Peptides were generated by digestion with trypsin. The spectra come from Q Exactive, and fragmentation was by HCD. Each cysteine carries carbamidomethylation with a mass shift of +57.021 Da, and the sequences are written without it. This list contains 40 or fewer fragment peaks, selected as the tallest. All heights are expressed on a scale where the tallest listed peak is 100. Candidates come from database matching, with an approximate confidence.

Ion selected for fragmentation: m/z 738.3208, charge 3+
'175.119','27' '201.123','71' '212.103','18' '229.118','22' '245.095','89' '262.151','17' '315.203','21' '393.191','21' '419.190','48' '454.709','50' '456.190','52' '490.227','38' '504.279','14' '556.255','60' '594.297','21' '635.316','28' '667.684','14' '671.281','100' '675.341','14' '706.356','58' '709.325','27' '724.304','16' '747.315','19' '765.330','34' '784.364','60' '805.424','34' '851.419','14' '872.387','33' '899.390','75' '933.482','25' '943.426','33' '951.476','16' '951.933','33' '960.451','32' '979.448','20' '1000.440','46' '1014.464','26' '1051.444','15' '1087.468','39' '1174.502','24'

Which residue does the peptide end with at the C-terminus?
That is arginine (R).

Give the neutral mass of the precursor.
It is 2211.941 Da, since (m/z − 1.00728) × 3 gives that value.

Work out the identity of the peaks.
175.119: y1 | 262.151: y2 | 393.191: y3 | 556.255: y4 | 671.281: y5 | 784.364: y6 | 899.390: y7 | 1000.440: y8 | 1087.468: y9 | 1174.502: y10 | 765.330: y15++ | 229.118: b2 | 201.123: a2 | 212.103: PN internal | 245.095: PM(ox) internal | 456.190: PM(ox)PN internal

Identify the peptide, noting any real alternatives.
1. DLPM(ox)PNPGGGSSSTDIDYMSR: almost certain, 99%
Likely interfering peptide: QQLINTHQTHGTDTGSAEVQVAMLSER [z=4] - 504.279: y4 | 635.316: y5 | 706.356: y6 | 805.424: y7 | 933.482: y8